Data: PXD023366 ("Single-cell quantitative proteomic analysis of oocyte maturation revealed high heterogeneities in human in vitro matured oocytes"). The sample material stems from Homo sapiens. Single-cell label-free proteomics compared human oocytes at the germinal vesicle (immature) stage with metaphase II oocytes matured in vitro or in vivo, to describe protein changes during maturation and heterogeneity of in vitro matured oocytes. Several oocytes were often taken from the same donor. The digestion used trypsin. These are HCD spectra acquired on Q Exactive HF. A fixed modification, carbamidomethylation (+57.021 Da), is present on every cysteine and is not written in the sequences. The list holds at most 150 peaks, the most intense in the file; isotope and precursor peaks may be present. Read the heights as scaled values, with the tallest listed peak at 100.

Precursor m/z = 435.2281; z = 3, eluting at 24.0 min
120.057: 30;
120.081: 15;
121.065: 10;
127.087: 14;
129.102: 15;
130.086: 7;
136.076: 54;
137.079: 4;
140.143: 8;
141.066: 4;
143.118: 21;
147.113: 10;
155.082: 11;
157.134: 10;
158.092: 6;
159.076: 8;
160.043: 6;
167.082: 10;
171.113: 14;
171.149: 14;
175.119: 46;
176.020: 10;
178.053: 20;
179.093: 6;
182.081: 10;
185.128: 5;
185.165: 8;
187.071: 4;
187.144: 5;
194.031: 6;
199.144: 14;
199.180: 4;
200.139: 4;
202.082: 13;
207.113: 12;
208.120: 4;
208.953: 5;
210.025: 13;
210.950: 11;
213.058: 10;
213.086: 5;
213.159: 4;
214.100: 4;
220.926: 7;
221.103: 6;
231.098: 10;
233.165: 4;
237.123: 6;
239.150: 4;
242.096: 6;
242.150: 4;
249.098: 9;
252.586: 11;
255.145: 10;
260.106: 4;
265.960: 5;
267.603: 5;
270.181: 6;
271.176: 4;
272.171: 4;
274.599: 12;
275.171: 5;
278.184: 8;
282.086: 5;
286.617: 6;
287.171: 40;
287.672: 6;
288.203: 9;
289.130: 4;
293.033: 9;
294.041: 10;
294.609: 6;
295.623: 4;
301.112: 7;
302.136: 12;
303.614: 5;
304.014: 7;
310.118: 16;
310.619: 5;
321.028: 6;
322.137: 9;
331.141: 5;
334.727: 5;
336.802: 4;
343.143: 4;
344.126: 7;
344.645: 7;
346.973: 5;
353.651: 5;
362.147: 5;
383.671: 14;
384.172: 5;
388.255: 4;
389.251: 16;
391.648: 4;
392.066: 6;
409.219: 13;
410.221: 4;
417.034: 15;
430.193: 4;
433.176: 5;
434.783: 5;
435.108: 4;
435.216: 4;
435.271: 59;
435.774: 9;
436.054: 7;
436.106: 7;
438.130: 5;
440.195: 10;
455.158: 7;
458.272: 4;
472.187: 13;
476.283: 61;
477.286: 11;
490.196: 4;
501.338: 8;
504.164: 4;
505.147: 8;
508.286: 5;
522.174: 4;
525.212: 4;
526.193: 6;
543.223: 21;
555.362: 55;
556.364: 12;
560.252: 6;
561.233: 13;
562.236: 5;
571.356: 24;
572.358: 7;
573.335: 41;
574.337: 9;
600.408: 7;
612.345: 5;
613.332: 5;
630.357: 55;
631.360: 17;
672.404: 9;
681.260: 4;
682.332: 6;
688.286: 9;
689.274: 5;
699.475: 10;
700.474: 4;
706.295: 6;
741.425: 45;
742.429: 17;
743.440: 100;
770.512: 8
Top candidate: QMTEAIGPSTIR
Certainty: 0.99
Lower-ranked matches: nothing close
Modifications: none
Calculated monoisotopic mass: 1302.6602 Da
Precursor mass error: +1.7 ppm
Explained intensity: 32%
Source protein: Major vault protein (MVP, Q14764)
Location: 797-808
Protein's organism: Homo sapiens
Measured neutral mass: 1302.662 Da
Order not fixed by the main ion series: Q1-M2, T3-E4
Labelled peaks: 158.092 is y1-NH3+; 175.119 is y1+; 242.096 is b2-H2O+; 242.150 is int(AIG); 260.106 is b2+; 271.176 is y2-NH3+; 287.171 is y5++; 287.672 is y5++ 13C; 288.203 is y2+; 302.136 is int(TEA); 343.143 is b3-H2O+; 344.126 is b3-NH3+; 389.251 is y3+; 433.176 is int(MTEA); 458.272 is y4-H2O+; 472.187 is b4-H2O+; 476.283 is y4+; 477.286 is y4+ 13C; 490.196 is b4+; 543.223 is b5-H2O+; 561.233 is b5+; 562.236 is b5+ 13C; 573.335 is y5+; 574.337 is y5+ 13C; 612.345 is y6-H2O+; 613.332 is y6-NH3+; 630.357 is y6+; 631.360 is y6+ 13C; 743.440 is y7+
Likely also present: VAVVLIQK (2+, m/z 435.29): 147.113 is y1+; 171.113 is b2+; 270.181 is b3+; 275.171 is y2+; 388.255 is y3+; 501.338 is y4+; 600.408 is y5+; 699.475 is y6+; 770.512 is y7+